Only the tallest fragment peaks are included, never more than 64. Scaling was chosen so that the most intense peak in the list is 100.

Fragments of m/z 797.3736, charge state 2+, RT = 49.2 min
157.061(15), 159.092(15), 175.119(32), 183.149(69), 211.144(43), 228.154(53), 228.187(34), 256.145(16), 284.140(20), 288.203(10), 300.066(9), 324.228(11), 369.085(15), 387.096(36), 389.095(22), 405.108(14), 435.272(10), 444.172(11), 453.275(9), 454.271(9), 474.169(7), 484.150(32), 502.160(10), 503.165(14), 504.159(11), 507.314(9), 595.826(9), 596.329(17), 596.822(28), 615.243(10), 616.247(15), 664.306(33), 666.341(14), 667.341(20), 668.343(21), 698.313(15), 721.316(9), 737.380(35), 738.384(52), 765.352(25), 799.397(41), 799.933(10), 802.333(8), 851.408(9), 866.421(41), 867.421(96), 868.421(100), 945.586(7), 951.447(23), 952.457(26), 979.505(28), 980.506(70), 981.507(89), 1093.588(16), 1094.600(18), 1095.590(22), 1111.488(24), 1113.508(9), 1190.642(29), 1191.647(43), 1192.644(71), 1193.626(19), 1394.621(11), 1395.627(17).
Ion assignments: 175.119 y1, 288.203 y2, 435.272 y3, 666.341 y5, 737.380 y6, 866.421 y7, 979.505 y8, 405.108 b4, 502.160 b5, 615.243 b6, 300.066 b3-18, 387.096 b4-18, 484.150 b5-18, 474.169 a5
Ranking:
* C(pyrocam)SSSPLLEAC(cam)AFLR, 70%
Precursor neutral mass: 1592.733 Da

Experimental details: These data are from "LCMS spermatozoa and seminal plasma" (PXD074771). Biological source: Equus caballus. Ejaculates separated into seminal plasma and sperm pellet; proteins digested and analysed by Vanquish nanoLC with Orbitrap Exploris 240 in DDA mode; Sequest HT search against horse UniProt proteome, 1% FDR. Sample conditions: material: seminal plasma. The protein sample was treated with trypsin for digestion. Ion dissociation was performed by HCD.